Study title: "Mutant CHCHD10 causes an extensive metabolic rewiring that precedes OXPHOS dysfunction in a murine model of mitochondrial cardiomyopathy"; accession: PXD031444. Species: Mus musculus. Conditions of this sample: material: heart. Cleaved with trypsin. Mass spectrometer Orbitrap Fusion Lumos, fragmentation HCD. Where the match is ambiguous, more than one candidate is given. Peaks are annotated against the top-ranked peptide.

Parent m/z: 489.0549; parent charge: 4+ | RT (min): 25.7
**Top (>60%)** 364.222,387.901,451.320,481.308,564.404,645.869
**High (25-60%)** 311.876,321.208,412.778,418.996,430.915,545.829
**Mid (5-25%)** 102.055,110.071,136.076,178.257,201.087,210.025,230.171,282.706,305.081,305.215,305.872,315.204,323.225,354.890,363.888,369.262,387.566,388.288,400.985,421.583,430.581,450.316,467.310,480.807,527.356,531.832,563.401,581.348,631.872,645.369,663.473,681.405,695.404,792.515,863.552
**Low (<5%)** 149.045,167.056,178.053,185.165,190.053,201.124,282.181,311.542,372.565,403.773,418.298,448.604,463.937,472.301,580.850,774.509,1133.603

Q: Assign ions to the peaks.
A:
| m/z | ion |
|---|---|
| 451.320 | y1 +K[+304.2071] |
| 564.404 | y2 +L |
| 282.706 | y2²⁺ |
| 663.473 | y3 +V |
| 792.515 | y4 +E |
| 863.552 | y5 +A |
| 369.262 | b1²⁺ +[+304.2071]-K[+304.2071] |
| 412.778 | b2²⁺ +S |
| 481.308 | b3²⁺ +H |
| 321.208 | b3³⁺ |
| 545.829 | b4²⁺ +E |
| 364.222 | b4³⁺ |
| 581.348 | b5²⁺ +A |
| 387.901 | b5³⁺ |
| 645.869 | b6²⁺ +E |
| 430.915 | b6³⁺ |
| 695.404 | b7²⁺ +V |
| 463.937 | b7³⁺ |
| 774.509 | y4-H2O |
| 403.773 | b2-H2O²⁺ |
| 472.301 | b3-H2O²⁺ |
| 201.087 | internal EA |
| 102.055 | imm(E) |
| 110.071 | imm(H) |
| 305.215 | cleaved tag |

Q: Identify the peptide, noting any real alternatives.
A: [+304.2071]-K[+304.2071]SHEAEVLK[+304.2071] (0.99)